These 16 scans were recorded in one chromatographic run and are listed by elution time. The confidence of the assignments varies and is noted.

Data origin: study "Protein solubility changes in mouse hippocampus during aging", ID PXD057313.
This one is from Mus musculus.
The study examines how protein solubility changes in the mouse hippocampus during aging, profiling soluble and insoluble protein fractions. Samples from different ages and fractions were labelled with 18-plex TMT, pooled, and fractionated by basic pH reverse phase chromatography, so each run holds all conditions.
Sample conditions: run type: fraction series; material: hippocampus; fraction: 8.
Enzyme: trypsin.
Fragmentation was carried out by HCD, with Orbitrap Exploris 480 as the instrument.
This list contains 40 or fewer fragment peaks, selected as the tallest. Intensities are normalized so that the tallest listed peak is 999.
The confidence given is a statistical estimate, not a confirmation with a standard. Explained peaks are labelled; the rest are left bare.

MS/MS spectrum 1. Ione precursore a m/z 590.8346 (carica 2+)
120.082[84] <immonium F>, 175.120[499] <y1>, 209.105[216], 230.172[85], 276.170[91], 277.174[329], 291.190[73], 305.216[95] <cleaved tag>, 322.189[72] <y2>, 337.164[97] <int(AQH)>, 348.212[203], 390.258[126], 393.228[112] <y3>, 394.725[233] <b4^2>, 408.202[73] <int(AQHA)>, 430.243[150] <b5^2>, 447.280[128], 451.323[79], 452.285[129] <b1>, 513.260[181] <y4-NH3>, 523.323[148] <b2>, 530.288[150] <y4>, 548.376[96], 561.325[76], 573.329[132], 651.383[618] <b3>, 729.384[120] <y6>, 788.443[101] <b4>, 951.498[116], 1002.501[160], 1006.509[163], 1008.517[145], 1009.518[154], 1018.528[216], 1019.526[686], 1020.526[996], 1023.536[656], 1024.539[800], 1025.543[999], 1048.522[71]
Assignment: [TMTpro]-FAQHAFR [confident, 99%]
Share of listed intensity explained: 30% | Observed mass: 1179.655 Da | Residues the ladder does not order: none

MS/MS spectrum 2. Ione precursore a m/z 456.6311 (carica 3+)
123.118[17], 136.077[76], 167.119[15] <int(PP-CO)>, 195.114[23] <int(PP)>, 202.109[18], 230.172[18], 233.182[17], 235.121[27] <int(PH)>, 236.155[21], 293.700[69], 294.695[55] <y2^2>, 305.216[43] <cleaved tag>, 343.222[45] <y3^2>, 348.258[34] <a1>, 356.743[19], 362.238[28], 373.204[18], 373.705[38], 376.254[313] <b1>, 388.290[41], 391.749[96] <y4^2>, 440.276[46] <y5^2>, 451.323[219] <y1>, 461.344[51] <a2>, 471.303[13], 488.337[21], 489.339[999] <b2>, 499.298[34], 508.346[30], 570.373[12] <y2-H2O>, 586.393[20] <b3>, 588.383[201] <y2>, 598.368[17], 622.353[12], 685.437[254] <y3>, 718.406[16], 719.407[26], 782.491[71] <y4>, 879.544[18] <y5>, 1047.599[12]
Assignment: [TMTpro]-ALPPPHK[TMTpro] [leaning, 75%]
Observed mass: 1366.871 Da

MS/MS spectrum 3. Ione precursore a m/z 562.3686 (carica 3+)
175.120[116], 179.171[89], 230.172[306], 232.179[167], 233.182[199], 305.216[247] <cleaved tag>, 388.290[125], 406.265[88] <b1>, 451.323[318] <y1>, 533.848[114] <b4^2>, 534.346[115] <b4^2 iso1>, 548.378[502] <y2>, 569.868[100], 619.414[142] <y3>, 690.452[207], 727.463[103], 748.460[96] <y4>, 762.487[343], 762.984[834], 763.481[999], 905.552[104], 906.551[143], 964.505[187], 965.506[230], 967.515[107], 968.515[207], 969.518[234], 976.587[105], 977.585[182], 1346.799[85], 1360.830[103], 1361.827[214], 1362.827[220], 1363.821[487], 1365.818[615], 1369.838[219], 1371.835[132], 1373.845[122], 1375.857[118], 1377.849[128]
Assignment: [TMTpro]-TK[TMTpro]VEAPK[TMTpro] [fairly confident, 90%]
Share of listed intensity explained: 18% | Observed mass: 1684.084 Da | Residues the ladder does not order: K2-V3

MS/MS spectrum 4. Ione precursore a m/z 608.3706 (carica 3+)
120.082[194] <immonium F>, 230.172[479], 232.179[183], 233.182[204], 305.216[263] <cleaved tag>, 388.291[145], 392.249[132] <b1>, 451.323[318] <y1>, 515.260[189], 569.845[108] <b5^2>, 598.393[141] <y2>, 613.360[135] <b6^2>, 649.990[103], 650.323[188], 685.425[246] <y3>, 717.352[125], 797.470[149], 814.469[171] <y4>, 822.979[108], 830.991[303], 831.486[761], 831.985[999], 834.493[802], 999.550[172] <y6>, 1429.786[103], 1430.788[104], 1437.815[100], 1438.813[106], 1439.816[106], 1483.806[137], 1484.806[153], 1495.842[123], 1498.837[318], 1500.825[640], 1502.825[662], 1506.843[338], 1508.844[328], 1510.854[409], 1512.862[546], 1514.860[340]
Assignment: [TMTpro]-SK[TMTpro]GQESFK[TMTpro] [fairly confident, 90%]
Share of listed intensity explained: 17% | Observed mass: 1822.090 Da | Residues the ladder does not order: G3-Q4

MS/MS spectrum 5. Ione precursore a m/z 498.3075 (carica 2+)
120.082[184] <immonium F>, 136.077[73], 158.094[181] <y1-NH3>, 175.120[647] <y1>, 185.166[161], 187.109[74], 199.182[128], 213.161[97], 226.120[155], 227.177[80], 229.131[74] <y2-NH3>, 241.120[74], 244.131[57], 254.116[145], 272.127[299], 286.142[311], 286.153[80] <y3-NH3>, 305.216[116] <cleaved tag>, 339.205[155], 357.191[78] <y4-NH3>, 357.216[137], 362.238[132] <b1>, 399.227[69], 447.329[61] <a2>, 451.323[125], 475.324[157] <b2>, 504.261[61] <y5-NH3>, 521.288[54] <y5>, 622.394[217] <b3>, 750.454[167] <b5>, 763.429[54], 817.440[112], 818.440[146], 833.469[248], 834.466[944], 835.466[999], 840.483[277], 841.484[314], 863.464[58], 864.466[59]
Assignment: [TMTpro]-GIFAGAR [confident, 99%]
Share of listed intensity explained: 29% | Observed mass: 994.600 Da | Residues the ladder does not order: A4-G5

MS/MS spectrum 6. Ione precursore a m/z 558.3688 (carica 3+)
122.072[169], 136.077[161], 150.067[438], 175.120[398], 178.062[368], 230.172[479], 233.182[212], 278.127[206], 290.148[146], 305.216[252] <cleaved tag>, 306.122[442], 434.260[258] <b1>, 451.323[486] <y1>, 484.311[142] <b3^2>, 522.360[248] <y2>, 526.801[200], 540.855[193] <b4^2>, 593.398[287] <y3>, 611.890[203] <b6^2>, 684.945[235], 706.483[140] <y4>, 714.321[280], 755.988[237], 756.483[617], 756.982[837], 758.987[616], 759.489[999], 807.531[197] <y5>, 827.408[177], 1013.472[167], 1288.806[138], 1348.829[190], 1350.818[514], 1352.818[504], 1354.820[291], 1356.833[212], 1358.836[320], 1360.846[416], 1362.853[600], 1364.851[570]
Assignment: [TMTpro]-EK[TMTpro]TIAAK[TMTpro] [confident, 99%]
Share of listed intensity explained: 18% | Observed mass: 1672.085 Da | Residues the ladder does not order: none

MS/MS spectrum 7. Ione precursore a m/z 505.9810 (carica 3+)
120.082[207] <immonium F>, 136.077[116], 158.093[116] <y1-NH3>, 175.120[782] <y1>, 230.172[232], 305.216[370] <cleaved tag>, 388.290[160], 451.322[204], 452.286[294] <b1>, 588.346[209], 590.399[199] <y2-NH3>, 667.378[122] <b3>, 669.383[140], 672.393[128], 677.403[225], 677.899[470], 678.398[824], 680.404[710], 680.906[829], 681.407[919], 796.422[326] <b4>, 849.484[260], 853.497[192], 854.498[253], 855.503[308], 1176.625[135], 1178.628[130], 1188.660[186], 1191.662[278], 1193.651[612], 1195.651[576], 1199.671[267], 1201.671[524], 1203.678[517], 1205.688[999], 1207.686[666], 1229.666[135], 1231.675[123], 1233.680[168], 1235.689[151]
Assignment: [TMTpro]-FQSEIK[TMTpro]R [fairly confident, 90%]
Share of listed intensity explained: 17% | Observed mass: 1514.921 Da | Residues the ladder does not order: Q2-S3, I5-K6

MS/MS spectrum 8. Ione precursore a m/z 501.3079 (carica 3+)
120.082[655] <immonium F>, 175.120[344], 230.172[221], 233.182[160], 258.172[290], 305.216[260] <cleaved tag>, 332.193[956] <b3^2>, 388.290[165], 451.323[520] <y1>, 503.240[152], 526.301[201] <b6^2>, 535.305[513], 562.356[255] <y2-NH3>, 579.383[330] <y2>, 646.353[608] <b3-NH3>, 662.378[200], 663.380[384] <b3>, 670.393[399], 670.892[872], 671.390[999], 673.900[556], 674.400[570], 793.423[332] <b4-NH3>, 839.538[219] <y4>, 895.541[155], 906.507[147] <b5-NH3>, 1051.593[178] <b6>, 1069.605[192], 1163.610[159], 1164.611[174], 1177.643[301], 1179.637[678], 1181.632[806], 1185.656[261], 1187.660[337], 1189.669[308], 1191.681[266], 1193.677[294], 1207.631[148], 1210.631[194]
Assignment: [TMTpro]-RSDFLQK[TMTpro] [fairly confident, 85%]
Share of listed intensity explained: 34% | Observed mass: 1500.902 Da | Residues the ladder does not order: R1-D3, F4-L5

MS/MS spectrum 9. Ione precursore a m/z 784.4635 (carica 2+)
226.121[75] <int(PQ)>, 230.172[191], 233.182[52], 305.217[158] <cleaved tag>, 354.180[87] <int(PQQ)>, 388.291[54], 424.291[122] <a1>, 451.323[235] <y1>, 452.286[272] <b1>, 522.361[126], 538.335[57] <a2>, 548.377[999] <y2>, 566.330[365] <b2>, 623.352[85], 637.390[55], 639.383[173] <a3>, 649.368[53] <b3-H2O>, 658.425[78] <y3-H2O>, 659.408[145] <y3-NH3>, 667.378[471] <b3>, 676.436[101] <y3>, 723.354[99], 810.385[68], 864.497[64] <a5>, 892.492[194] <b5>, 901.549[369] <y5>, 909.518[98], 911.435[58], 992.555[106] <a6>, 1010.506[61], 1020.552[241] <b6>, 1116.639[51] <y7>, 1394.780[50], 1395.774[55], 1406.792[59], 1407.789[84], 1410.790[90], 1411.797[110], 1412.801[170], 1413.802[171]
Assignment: [TMTpro]-FNTPQQPK[TMTpro] [confident, 99%]
Share of listed intensity explained: 72% | Observed mass: 1566.912 Da | Residues the ladder does not order: P4-Q5
Likely also present: [TMTpro]-ESSDSTNTTIEDEDAK[TMTpro] (3+), giving y2 522.361, y3 637.390, b4 723.354, b5 810.385, b6 911.435, y6 1010.506

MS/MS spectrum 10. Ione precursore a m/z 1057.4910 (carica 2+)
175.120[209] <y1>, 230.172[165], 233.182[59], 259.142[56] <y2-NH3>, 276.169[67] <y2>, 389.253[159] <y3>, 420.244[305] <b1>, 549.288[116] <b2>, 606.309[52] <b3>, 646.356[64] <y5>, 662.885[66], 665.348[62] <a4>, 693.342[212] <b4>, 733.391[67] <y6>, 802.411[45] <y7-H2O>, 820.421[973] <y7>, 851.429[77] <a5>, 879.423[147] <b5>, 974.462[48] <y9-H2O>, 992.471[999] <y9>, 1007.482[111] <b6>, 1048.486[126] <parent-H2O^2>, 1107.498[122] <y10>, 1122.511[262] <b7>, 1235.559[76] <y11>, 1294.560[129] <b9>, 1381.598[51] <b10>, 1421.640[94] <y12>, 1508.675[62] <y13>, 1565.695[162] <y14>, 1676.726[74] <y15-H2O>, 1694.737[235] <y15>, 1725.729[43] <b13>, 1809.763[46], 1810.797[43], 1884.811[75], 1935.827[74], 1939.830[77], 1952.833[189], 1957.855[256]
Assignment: [TMTpro]-DEGSWQDGDSSQEITR [confident, 99%]
Share of listed intensity explained: 83% | Observed mass: 2112.967 Da | Residues the ladder does not order: G8-D9, Q12-E13

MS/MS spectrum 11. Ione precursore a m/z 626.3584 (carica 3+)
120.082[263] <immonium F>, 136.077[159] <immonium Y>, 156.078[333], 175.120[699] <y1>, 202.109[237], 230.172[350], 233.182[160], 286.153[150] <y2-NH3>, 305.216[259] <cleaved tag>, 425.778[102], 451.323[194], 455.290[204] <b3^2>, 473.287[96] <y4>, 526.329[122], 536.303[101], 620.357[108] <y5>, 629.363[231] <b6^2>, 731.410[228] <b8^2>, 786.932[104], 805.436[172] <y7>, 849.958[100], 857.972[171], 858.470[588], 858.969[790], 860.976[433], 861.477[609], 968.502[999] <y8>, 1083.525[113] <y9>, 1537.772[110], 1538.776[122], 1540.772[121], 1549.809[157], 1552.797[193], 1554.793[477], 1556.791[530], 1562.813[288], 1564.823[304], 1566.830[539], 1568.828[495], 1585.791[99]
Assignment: [TMTpro]-GK[TMTpro]DYGQFGLQR [confident, 99%]
Share of listed intensity explained: 32% | Observed mass: 1876.053 Da | Residues the ladder does not order: G1-K2, G5-Q6, L9-Q10

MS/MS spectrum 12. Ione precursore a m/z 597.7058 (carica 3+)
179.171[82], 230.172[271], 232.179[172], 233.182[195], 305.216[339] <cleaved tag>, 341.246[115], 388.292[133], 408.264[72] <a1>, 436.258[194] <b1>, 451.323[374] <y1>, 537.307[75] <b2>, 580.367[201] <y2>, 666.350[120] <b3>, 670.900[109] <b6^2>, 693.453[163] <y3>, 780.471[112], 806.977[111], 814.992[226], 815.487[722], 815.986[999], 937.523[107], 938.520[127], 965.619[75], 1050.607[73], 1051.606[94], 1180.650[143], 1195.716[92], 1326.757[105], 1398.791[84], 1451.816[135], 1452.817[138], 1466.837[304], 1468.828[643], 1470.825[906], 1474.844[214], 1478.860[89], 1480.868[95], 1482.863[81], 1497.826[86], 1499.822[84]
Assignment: [TMTpro]-MTEK[TMTpro]LEK[TMTpro] [confident, 99%]
Share of listed intensity explained: 19% | Observed mass: 1790.096 Da | Residues the ladder does not order: none

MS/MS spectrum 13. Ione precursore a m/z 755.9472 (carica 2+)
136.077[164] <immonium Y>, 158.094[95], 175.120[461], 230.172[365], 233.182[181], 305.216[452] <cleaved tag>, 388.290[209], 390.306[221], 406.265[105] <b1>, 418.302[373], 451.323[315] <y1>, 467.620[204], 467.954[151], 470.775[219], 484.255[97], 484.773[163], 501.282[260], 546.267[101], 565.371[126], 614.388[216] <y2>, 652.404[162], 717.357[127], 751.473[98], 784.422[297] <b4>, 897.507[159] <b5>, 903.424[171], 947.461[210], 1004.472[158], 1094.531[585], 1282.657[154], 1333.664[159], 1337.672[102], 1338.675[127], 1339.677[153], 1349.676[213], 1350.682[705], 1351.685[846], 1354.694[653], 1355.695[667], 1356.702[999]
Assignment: [TMTpro]-TSYQIYK[TMTpro] [fairly confident, 90%]
Share of listed intensity explained: 15% | Observed mass: 1509.880 Da | Residues the ladder does not order: S2-Q4

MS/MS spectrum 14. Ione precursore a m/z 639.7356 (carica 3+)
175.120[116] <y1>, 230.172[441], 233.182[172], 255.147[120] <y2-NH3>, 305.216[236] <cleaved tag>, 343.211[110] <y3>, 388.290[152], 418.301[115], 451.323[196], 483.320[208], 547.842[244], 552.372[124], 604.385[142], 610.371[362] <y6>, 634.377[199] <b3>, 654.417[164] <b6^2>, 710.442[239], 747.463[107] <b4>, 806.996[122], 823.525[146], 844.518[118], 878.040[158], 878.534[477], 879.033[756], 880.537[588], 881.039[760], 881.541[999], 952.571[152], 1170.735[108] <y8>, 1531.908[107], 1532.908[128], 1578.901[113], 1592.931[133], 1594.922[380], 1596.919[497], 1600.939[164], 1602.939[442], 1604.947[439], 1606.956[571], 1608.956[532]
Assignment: [TMTpro]-SLEIQK[TMTpro]PAVAPR [fairly confident, 90%]; or [TMTpro]-LK[TMTpro]DELASTK[TMTpro] [doubtful, 5%]
Different peptides fit this precursor.
Share of listed intensity explained: 13% | Observed mass: 1916.185 Da | Residues the ladder does not order: S1-E3, Q5-K6, P7-V9, A10-P11

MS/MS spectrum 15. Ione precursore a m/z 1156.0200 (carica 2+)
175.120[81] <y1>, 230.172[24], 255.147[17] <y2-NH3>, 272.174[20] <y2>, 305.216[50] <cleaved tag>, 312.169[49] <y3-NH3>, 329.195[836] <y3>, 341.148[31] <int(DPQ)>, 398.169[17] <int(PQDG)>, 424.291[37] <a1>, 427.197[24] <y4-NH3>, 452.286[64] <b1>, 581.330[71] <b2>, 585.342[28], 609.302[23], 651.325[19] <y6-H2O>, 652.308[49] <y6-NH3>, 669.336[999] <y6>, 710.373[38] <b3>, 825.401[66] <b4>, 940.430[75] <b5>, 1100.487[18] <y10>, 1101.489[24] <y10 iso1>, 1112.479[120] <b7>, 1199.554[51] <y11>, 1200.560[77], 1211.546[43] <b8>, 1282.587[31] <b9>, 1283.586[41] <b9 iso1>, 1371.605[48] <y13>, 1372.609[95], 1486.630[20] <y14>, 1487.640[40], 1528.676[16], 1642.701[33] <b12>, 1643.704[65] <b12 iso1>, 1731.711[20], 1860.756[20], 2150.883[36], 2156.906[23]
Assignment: [TMTpro]-FEEDDGDVAMNDPQDGPR [confident, 99%]
Share of listed intensity explained: 88% | Observed mass: 2310.025 Da | Residues the ladder does not order: G6-D7, M10-D12, P13-D15

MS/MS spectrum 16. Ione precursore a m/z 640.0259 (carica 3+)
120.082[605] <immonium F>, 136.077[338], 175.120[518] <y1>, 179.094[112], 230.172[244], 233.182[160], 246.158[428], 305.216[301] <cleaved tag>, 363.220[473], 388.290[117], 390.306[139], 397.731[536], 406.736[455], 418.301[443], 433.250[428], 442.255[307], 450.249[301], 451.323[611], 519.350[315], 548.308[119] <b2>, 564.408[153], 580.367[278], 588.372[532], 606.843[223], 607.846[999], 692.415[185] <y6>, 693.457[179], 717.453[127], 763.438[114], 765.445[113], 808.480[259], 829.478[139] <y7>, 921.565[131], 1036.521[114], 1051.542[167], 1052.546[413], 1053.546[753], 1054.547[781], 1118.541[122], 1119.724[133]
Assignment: [TMTpro]-DQLSQNVHALVSFR [fairly confident, 90%]
Share of listed intensity explained: 15% | Observed mass: 1917.056 Da | Residues the ladder does not order: D1-Q2, L3-V7, A9-F13